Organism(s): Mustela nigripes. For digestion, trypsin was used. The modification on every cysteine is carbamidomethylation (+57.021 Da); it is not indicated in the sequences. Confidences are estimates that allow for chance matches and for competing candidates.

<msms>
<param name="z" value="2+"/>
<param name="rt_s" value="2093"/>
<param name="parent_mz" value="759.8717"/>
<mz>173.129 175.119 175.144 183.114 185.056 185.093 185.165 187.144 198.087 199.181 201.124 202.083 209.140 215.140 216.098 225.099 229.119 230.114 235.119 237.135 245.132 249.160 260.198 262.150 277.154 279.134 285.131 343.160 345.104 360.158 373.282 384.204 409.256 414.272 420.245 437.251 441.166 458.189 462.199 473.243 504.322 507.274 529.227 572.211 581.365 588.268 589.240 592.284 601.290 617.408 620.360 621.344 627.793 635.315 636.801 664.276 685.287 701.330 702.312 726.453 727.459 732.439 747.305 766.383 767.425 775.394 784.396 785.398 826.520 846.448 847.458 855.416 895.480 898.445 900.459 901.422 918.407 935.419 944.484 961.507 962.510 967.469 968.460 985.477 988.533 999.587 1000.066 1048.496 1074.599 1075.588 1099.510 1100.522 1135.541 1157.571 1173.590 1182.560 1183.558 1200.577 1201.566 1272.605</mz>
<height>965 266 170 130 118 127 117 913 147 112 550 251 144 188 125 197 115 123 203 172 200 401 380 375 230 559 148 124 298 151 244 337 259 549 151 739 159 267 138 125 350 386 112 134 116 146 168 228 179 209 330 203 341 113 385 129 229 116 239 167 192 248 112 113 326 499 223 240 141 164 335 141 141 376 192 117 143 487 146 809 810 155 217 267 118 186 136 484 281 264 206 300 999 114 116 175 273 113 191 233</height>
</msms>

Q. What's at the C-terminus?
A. Arginine, written R.

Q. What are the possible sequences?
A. VFHSLCPMSWVR
Estimated confidence: 0.99

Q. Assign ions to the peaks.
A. 175.12 [y1+ +R], 775.39 [y6+], 935.42 [y7+ +C], 1048.50 [y8+ +L], 1135.54 [y9+ +S], 1272.61 [y10+ +H], 636.80 [y10++], 384.20 [b3+ +VFH], 918.41 [y7-NH3+], 627.79 [y10-H2O++], 701.33 [y11-H2O++]